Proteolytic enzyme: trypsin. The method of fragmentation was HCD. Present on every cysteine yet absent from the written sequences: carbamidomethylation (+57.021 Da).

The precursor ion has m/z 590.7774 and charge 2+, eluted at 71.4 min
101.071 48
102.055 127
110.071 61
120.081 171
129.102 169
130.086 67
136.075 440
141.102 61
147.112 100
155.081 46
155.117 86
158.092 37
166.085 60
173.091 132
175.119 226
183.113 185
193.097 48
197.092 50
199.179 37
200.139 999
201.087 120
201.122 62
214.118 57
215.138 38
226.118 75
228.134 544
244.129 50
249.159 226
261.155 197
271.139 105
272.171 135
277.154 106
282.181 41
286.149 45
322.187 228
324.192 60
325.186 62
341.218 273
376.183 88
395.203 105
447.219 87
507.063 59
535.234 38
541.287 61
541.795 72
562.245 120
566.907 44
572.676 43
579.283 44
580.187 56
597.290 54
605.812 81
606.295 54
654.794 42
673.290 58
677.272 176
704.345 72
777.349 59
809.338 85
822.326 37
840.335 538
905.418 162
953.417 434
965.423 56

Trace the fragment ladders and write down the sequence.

Neutral mass 1179.540 Da (precursor m/z 590.7774, 2+).

y ladder from the C-terminus, baseline water + proton = 19.018:
y1 147.112: +128.094 = K
y2 261.155: +114.043 = N
y3 376.183: +115.028 = D
y4 447.219: +71.036 = A
y5 562.245: +115.026 = a mass that would fit D
y6 677.272: +115.027 = D
y7 840.335: +163.063 = Y
y8 953.417: +113.082 = L/I
Intact peptide (MH+) less the final y ion: 227.13 = perhaps A + R, or L/I + N, or Q + V (order unknown)

b-ion series, N-terminus onward, starting at 1.007 (a proton):
b2 228.134: +227.127 = perhaps A + R, or L/I + N, or Q + V (order unknown)
b3 341.218: +113.084 = L/I

That gives [227.127 Da]LYD[115.026 Da]ADNK; these steps do not settle the rest. Any L could be I.

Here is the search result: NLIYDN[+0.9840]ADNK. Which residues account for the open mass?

NL weighs 227.127, for the gap of 227.127.
N[+0.9840] weighs 115.027, for the gap of 115.026.
Whole peptide: calculated 1179.541 Da, measured 1179.540.

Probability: 99%
Peak labels:
y1+ 147.112
y2+ 261.155
y3+ 376.183
y4+ 447.219
y5+ 562.245
y6+ 677.272
y7+ 840.335
y8+ 953.417
b2+ 228.134
b3+ 341.218
y1-H2O+ 129.102
y1-NH3+ 130.086
y2-NH3+ 244.129
y7-H2O+ 822.326
b3-NH3+ 324.192
a2+ 200.139
internal IY-CO 249.159
internal IY 277.154
imm. Y 136.075